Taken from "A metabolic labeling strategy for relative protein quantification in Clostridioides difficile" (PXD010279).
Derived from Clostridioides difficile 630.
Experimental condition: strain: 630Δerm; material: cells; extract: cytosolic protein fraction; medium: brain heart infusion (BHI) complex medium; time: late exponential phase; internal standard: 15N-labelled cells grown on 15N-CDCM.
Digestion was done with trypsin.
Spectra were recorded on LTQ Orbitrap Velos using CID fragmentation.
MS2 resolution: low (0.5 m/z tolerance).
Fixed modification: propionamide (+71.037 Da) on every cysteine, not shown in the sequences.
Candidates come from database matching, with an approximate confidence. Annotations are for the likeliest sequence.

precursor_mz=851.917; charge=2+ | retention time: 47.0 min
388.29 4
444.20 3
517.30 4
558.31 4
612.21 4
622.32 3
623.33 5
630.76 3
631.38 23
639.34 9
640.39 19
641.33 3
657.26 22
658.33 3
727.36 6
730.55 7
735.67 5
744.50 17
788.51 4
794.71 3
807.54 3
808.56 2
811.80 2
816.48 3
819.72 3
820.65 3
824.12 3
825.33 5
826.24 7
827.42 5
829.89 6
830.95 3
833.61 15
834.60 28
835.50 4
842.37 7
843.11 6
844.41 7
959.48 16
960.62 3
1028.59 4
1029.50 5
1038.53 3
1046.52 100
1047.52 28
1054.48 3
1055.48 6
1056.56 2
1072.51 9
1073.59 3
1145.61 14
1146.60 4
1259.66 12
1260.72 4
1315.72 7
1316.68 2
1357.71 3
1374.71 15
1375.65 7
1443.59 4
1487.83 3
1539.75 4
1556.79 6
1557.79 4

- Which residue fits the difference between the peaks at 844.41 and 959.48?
  gap=115.07; residue=aspartate (D); residue mass=115.03

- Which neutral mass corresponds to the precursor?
  Neutral mass = 2 × (m/z − 1.00728) = 1701.819 Da.

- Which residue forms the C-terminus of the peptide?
  Lysine (K).

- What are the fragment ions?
  388.29 y3 +QLK, 517.30 y4 +E, 631.38 y5 +N, 730.55 y6 +V, 844.41 y7 +N, 959.48 y8 +D, 1046.52 y9 +S, 1145.61 y10 +V, 1259.66 y11 +N, 1374.71 y12 +D, 1487.83 y13 +L, 444.20 b4, 558.31 b5 +N, 657.26 b6 +V, 1072.51 b10, 1315.72 b12 +NE, 1443.59 b13 +Q, 1556.79 b14 +L, 1028.59 y9-H2O, 1029.50 y9-NH3, 1357.71 y12-NH3, 639.34 b6-H2O, 640.39 b6-NH3, 727.36 b7-NH3, 842.37 b8-NH3, 1054.48 b10-H2O, 1055.48 b10-NH3, 1539.75 b14-NH3, 744.50 y13++ or b7, 843.11 p-H2O++, 641.33 b6-NH3 isotope, 658.33 b6 isotope, 960.62 y8 isotope, 1047.52 y9 isotope, 1056.56 b10-NH3 isotope, 1073.59 b10 isotope, 1146.60 y10 isotope, 1260.72 y11 isotope, 1316.68 b12 isotope, 1375.65 y12 isotope, 1557.79 b14 isotope

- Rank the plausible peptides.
  NTLDNVSDNVNEQLK, very strong, 99%